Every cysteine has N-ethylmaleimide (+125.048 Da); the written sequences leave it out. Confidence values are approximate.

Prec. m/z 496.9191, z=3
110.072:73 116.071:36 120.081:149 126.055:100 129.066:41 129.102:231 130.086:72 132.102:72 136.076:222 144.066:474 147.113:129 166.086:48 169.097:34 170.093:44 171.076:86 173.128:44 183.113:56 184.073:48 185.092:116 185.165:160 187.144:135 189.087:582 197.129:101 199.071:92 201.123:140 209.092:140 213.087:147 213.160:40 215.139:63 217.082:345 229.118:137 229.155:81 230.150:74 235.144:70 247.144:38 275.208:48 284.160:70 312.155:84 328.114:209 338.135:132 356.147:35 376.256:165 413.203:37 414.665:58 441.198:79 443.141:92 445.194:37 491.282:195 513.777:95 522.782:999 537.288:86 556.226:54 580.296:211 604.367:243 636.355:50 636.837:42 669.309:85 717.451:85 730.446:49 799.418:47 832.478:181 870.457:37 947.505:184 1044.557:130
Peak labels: 129.102 y1-H2O, 130.086 y1-NH3, 147.113 y1, 185.092 internal DP-CO, 187.144 internal TL-CO, 189.087 a2, 197.129 internal TL-H2O, 199.071 b2-H2O, 201.123 internal LD-CO, 213.087 internal DP, 215.139 internal TL, 217.082 b2, 229.118 internal LD, 230.150 internal TK, 275.208 y2, 312.155 b3-H2O, 328.114 internal DPD, 376.256 y3, 441.198 internal LDPD, 443.141 internal DPDD, 445.194 b4, 491.282 y4, 513.777 y9-H2O 2+, 522.782 y9 2+, 580.296 y10 2+, 604.367 y5, 636.837 y11 2+, 669.309 internal PDDLLD, 717.451 y6, 832.478 y7, 947.505 y8, 1044.557 y9
ID: DTLDPDDLLDTKK - firm, 99%
PTMs: none
Chemical formula: C63H105N15O26
Matched intensity: 67%
From protein: Transthyretin-like protein 16 (ttr-16, P55955)
Protein positions: 48-60
Taxon: Caenorhabditis elegans
Measured neutral mass: 1487.735 Da

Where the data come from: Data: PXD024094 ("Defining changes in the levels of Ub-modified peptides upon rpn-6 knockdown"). Sample from Caenorhabditis elegans. Recorded for this sample: material: whole worms; genotype: wild type; time: day 5 of adulthood; extract: diGly (K-ε-GG) peptide enrichment; treatment: vector RNAi (control). Enzymatic digestion was performed using trypsin. Mass spectrometer: Q Exactive HF. Fragmentation method: HCD.